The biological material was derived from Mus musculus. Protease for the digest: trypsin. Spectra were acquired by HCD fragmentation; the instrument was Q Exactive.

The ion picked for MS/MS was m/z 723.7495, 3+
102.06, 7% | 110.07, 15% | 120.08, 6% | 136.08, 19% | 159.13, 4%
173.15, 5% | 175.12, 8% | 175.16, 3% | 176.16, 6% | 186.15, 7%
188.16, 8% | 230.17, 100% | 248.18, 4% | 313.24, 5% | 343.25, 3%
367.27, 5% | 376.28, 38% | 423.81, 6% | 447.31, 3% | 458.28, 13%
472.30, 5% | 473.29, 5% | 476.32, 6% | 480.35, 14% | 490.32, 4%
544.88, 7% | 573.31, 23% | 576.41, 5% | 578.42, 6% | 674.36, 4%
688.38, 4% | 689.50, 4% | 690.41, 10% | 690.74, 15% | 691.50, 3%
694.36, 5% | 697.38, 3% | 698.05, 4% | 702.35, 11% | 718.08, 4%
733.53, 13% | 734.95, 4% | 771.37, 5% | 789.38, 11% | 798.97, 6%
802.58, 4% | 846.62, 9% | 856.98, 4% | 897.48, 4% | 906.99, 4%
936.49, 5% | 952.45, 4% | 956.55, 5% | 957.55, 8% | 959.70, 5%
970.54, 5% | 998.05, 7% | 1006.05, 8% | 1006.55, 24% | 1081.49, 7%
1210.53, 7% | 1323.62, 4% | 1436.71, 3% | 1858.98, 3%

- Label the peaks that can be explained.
  376.28 [y(1)]; 733.53 [y(2)]; 367.27 [y(2)^2]; 846.62 [y(3)]; 423.81 [y(3)^2]; 959.70 [y(4)]; 480.35 [y(4)^2]; 544.88 [y(5)^2]; 798.97 [y(9)^2]; 458.28 [b(1)]; 573.31 [b(2)]; 702.35 [b(3)]; 789.38 [b(4)]; 952.45 [b(5)]; 1081.49 [b(6)]; 1210.53 [b(7)]; 1323.62 [b(8)]; 1436.71 [b(9)]; 897.48 [b(10)^2]; 771.37 [b(4)-H2O]; 674.36 [a(3)]; 102.06 [imm(E)]; 136.08 [imm(Y)]; 230.17 [intact tag]

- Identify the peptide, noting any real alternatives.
  (+229.16)-K(+100.02)DESYEELLK(+229.16)K(+229.16)
Probability: 90%

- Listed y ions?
  y1, y2, y3, y4, y5 and y9.

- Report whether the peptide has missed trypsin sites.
  Missed cleavage count: 1; located after K10.